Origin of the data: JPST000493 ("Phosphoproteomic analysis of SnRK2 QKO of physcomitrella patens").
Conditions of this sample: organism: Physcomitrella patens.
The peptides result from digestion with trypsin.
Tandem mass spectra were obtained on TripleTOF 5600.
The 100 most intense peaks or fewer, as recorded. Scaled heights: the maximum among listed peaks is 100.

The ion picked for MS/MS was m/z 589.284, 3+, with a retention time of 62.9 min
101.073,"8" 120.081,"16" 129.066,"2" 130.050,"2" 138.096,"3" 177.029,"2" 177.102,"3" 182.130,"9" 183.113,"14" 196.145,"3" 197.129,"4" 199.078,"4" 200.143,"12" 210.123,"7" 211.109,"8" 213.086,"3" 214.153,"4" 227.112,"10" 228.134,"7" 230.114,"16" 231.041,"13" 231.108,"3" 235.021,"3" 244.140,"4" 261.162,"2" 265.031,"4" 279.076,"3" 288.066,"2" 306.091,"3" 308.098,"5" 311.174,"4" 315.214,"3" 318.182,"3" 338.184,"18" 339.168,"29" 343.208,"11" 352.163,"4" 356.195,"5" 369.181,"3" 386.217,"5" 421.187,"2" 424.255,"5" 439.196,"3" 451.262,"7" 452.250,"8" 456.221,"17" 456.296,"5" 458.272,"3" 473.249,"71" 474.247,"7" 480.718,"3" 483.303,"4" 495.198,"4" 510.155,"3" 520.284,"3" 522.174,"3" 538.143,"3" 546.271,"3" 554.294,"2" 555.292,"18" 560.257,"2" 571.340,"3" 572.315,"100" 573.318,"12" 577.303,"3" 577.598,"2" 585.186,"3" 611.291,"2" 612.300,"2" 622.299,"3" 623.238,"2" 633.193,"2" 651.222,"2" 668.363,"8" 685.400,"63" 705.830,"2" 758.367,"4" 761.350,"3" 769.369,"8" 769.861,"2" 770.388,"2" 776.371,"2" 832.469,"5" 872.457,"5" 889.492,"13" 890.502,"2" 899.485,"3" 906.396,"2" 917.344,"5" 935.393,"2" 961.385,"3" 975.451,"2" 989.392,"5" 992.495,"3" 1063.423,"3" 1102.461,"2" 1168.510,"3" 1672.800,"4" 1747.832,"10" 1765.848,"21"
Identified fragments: y2 +PN 230.11; y3 +R 386.22; y4 +S 473.25; y5 +V 572.32; y6 +L 685.40; y6++ 343.21; y7 +F 832.47; y8 +G 889.49; y10++ +IC[Glutathione] 705.83; b2 +QV 228.13; b3 +Q 356.20; y2-NH3 213.09; y4-NH3 456.22; y5-NH3 555.29; y8-NH3 872.46; y11-NH3++ 761.35; b2-H2O 210.12; b2-NH3 211.11; b3-H2O 338.18; b3-NH3 339.17; b4-H2O 451.26; b4-NH3 452.25; b6-NH3 917.34; b7-H2O 1063.42; a1 101.07; a2 200.14; precursor 1765.85; internal-SR 244.14; internal-FL 261.16; internal-GFL 318.18; internal-LVSR 456.30; internal-IC[Glutathione] 522.17; immonium F 120.08; y5 iso1 573.32; y8 iso1 890.50
Candidate peptides: {"QVQIC[Glutathione]GFLVSRPN": 0.90}
PTMs: glutathionylation on C5; Elemental formula: C74H120N22O24S2; Explained intensity: 68%; Bond coverage: 9 of 12; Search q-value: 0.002; Order not shown by the fragments: Q1-V2, I4-C5, P12-N13